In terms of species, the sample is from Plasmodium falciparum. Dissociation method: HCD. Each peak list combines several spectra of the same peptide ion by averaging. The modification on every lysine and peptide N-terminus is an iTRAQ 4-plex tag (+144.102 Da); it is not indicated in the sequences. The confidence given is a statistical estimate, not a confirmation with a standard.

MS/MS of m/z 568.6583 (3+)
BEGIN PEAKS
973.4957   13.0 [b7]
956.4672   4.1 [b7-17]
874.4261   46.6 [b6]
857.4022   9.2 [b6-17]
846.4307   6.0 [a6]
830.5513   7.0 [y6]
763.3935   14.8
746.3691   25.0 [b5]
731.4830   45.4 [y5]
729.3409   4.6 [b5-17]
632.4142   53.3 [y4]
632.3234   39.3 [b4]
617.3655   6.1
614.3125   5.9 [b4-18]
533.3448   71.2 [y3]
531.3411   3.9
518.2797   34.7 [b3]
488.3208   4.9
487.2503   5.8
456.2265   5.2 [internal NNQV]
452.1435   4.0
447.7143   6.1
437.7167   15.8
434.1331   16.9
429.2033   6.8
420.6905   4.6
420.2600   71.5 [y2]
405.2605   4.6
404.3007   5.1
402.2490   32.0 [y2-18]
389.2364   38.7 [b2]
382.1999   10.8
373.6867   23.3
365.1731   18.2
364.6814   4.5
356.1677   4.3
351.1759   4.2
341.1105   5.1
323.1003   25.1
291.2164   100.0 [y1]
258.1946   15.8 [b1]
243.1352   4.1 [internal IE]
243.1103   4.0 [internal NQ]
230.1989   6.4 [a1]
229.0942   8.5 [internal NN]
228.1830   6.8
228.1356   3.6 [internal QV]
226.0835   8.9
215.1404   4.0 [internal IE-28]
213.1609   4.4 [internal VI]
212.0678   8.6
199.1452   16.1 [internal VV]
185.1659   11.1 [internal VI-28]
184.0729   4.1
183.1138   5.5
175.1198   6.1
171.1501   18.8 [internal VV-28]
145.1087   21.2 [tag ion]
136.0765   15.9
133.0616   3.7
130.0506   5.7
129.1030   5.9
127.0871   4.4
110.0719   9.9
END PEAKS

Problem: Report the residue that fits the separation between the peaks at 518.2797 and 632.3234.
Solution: The residue matching the gap of 114.0437 is asparagine (N), residue mass 114.0429.

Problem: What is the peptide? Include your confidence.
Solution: IMENNQVVVIEK
Est. probability: 0.99
Other contenders: none close